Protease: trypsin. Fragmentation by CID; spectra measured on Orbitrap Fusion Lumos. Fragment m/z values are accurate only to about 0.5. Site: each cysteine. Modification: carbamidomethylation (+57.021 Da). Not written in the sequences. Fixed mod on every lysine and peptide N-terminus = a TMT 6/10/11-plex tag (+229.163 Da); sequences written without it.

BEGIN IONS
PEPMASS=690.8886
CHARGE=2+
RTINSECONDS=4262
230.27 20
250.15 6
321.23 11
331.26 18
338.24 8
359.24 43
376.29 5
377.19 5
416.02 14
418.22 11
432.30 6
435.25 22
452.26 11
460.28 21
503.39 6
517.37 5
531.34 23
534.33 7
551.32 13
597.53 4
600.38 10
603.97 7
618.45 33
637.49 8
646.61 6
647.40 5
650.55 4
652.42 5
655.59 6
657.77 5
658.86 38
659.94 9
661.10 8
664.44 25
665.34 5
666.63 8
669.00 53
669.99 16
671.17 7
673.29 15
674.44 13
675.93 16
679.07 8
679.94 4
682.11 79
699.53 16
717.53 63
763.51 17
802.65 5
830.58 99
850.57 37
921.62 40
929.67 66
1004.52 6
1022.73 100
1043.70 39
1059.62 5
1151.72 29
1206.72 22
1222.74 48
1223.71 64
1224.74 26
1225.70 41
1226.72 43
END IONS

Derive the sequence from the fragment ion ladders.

The precursor's neutral mass is 1379.763 Da, given m/z 690.8886 and charge 2+.

y series read C-terminus first; origin at water plus a proton (19.018):
y2 338.24: +319.22 = perhaps R + Y (order unknown)
y3 452.26: +114.02 = N
y4 551.32: +99.06 = V
y5 664.44: +113.12 = L/I
y6 763.51: +99.07 = V
y7 850.57: +87.06 = S
y8 921.62: +71.05 = A
y9 1022.73: +101.11 = T
Delta mass, final y ion to intact peptide (MH+): 358.04 = E with the terminal +229.16

The b ladder begins at 1.007 (a proton) and is read from the N-terminus:
b1 359.24: +358.23 = E with the terminal +229.16
b2 460.28: +101.04 = T
b3 531.34: +71.06 = A
b4 618.45: +87.11 = S
b5 717.53: +99.08 = V
b6 830.58: +113.05 = L/I
b7 929.67: +99.09 = V
b8 1043.70: +114.03 = N
b9 1206.72: +163.02 = Y
Remainder from the last b ion to MH+ minus water: 156.04 = R

The match is ETASVLVNYR (calculated mass 1379.761 Da). The mass differences alone cannot distinguish L from I.

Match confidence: 99%
Fragment ions: 1022.73: y9; 830.58: b6; 682.11: parent-H2O^2; 929.67: b7; 717.53: b5; 359.24: b1; 921.62: y8; 1043.70: b8; 850.57: y7; 618.45: b4; 664.44: y5; 531.34: b3; 435.25: y3-NH3; 1206.72: b9; 460.28: b2; 331.26: a1; 763.51: y6; 699.53: b5-H2O; 551.32: y4; 321.23: y2-NH3; 452.26: y3; 600.38: b4-H2O; 338.24: y2; 534.33: y4-NH3; 432.30: a2; 503.39: a3; 802.65: a6; 665.34: y5 iso1